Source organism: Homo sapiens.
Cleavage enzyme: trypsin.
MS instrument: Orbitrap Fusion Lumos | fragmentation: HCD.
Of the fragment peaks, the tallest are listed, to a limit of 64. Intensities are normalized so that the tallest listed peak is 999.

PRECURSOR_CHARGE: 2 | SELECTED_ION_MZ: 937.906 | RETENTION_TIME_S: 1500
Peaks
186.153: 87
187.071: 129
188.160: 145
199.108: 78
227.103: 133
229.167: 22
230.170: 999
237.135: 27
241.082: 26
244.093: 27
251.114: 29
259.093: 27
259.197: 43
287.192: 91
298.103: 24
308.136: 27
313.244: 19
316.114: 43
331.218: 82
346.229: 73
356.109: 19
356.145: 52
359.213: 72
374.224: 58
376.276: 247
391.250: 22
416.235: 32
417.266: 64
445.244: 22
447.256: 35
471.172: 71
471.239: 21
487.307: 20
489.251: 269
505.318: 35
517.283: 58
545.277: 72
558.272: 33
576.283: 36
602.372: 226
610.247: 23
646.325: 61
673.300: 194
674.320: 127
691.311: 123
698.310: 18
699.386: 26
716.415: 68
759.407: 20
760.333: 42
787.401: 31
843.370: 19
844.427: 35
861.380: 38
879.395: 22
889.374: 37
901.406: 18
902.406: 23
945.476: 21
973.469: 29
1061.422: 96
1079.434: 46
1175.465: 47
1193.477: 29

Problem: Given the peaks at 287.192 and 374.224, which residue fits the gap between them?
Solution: The spacing comes out at 87.032. That corresponds to serine (S), residue mass 87.032.

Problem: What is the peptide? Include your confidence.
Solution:
1) (tmt)-GSDSDS(ph)EGDNPEK(tmt) - 99%

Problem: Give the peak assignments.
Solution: y1 = 376.28, y2 = 505.32, y3 = 602.37, y4 = 716.42, b1 = 287.19, b2 = 374.22, b3 = 489.25, b4 = 576.28, b5 = 691.31, y2-H2O = 487.31, y4-NH3 = 699.39, b3-H2O = 471.24, b4-H2O = 558.27, b5-H2O = 673.30, b6-H3PO4 = 760.33, b7-H3PO4 = 889.37, b9-H3PO4 = 1061.42, b10-H3PO4 = 1175.47, a1 = 259.20, a2 = 346.23, whole tag = 230.17

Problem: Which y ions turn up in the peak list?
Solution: y1, y2, y3 and y4.

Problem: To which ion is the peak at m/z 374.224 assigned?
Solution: The peak at m/z 374.224 comes from b2, that is, the first 2 residues (GS), charge 1+.